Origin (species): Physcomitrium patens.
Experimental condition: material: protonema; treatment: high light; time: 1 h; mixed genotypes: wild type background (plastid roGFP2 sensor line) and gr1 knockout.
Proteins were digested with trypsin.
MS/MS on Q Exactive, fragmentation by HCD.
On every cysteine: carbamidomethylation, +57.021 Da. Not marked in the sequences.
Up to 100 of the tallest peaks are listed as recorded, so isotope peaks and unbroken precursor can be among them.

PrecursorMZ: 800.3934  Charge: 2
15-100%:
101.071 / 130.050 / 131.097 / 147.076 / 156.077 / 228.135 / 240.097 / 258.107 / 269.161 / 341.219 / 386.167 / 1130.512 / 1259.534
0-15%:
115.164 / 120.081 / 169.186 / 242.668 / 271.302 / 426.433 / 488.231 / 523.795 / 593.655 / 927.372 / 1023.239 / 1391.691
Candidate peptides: {"INIESVQEGETMLH": "strong"}
Modified residues: none; Molecular formula: C67H110N18O25S; Mass error: +7.0 ppm; Backbone bonds with an ion: 5 of 13; Protein match: VWFA domain-containing protein (LOC112285653, A0A2K1K686); Residues: 592-605; Taxon: Physcomitrium patens; Measured neutral mass: 1598.772 Da; Peptide ends: one end was not made by the enzyme; Order not shown by the fragments: I1-N2, S5-M12
What each peak is: b2 228.14, b3 341.22, y2 269.16, immonium Q 101.07, y10 1130.51, y1 156.08